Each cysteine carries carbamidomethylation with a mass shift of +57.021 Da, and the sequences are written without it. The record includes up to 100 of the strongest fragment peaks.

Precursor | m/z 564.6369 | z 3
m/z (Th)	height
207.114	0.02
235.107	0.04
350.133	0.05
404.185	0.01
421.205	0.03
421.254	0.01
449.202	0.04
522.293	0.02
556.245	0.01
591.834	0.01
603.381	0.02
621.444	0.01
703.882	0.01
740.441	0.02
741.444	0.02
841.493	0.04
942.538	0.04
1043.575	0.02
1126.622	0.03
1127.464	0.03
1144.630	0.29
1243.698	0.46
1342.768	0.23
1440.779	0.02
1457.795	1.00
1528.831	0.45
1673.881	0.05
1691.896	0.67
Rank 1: YADVVTTTTHK(+86.04)TLR
Assignment confidence: 90%
Chemical formula: C74H122N20O25 | Monoisotopic mass: 1690.8890 Da | Residues whose order the peaks leave open: K11-R14
Explained peaks: 207.114 is a_2, 235.107 is b_2, 350.133 is b_3, 421.205 is a_4, 449.202 is b_4, 522.293 is y_8^2, 603.381 is y_4, 740.441 is y_5, 841.493 is y_6, 942.538 is y_7, 1043.575 is y_8, 1126.622 is y_9-H2O, 1144.630 is y_9, 1243.698 is y_10, 1342.768 is y_11, 1440.779 is y_12-NH3, 1457.795 is y_12, 1528.831 is y_13, 1691.896 is precursor

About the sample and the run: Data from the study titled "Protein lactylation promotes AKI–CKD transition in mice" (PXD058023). The sample derives from Mus musculus. Sample conditions: material: kidney. Proteins were subjected to digestion with trypsin. These spectra were measured on timsTOF Pro. Charge deconvolution was applied to those fragments whose charge was readable.